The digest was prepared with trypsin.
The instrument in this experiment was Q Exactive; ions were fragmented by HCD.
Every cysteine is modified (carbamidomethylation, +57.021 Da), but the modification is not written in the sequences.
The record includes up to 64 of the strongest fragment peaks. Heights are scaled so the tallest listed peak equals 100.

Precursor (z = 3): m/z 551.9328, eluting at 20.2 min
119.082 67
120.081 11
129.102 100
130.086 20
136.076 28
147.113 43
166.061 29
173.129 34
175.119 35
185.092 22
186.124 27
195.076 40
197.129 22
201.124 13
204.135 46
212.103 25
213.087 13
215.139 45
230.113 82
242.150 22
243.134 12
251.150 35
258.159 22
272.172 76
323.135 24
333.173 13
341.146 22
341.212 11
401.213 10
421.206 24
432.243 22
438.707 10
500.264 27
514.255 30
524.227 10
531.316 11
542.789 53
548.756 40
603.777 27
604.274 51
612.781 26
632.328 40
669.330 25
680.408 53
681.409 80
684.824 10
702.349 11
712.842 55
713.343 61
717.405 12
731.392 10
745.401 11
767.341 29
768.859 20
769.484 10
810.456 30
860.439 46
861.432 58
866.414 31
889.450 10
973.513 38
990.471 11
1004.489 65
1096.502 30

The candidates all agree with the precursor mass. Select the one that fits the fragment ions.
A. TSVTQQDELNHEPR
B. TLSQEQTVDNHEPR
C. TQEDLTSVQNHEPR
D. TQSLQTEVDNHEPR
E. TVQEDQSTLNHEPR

D

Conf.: 0.99
Peak labels: y_1 175.12, b_2-18 212.10, b_2-17 213.09, b_2 230.11, y_2 272.17, y_3 401.21, y_9^2+ 548.76, y_10-18^2+ 603.78, y_10-17^2+ 604.27, y_10^2+ 612.78, y_11^2+ 669.33, y_12^2+ 712.84, y_12^2+ iso1 713.34, y_6 767.34, y_7 866.41, y_9 1096.50